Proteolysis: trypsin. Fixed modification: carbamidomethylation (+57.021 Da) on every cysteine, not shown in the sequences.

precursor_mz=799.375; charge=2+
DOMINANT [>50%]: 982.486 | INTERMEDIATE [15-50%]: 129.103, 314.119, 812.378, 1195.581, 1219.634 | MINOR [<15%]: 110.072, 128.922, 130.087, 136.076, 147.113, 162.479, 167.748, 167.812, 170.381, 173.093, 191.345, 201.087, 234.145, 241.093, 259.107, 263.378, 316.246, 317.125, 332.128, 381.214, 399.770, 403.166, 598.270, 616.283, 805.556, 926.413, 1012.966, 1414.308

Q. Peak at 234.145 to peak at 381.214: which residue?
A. The gap comes to 147.069. The residue that fits is phenylalanine (F), residue mass 147.068.

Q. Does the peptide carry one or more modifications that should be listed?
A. None.

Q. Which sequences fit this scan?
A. EAMANVGITSNEFSK (confidence 0.90)

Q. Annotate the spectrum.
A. 129.103 [y1-18], 130.087 [y1-17], 147.113 [y1], 173.093 [a2], 201.087 [b2], 234.145 [y2], 314.119 [b3-18], 332.128 [b3], 381.214 [y3], 403.166 [b4], 598.270 [b6-18], 616.283 [b6], 812.378 [y7], 982.486 [y9]